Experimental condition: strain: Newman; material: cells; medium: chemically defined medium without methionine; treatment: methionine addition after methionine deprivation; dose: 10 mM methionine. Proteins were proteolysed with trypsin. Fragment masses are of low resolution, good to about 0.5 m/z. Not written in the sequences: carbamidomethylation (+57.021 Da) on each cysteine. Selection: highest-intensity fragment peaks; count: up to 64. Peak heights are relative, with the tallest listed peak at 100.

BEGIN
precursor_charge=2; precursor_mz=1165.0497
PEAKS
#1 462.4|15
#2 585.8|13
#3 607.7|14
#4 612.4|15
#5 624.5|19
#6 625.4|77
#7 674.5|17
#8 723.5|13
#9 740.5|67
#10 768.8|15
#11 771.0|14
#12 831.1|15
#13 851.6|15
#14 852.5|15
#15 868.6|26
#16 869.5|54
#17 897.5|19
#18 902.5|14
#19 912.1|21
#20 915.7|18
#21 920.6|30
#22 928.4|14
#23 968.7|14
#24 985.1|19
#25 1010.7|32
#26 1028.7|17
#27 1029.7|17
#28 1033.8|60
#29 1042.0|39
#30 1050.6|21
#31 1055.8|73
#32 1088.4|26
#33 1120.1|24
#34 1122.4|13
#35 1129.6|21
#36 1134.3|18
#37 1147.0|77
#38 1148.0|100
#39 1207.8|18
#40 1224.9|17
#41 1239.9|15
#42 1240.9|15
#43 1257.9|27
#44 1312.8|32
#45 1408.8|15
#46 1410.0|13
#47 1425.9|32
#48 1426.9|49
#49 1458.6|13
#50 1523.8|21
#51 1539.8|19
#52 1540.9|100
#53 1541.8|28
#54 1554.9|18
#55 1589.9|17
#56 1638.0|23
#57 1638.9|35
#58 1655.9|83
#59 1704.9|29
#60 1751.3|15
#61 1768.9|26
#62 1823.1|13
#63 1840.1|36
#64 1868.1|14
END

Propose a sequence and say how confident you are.
FVNEALDNNEQSVEDYK[Label:13C(6)15N(2)]NGK[Label:13C(6)15N(2)]
Reliability: 0.99

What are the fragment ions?
462.4 y4, 625.4 y5, 674.5 b6, 723.5 y6-NH3, 740.5 y6, 771.0 y13^2, 851.6 y7-H2O, 869.5 y7, 920.6 y16^2, 968.7 y8, 985.1 y17^2, 1042.0 y18^2, 1055.8 y9, 1129.6 b10-NH3, 1312.8 y11, 1408.8 y12-H2O, 1410.0 y12-H2O 13C, 1426.9 y12, 1523.8 y13-NH3, 1540.9 y13, 1541.8 y13 13C, 1589.9 b14, 1638.0 y14-H2O, 1638.9 y14-NH3, 1655.9 y14, 1704.9 b15, 1768.9 y15, 1823.1 y16-NH3, 1840.1 y16, 1868.1 b16

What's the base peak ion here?
It is y13 at m/z 1540.9: the last 13 residues (NNEQSVEDYKNGK), charge 1+.

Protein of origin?
Aspartyl/glutamyl-tRNA(Asn/Gln) amidotransferase subunit B (gatB, A6QIC7), residues 421 to 440.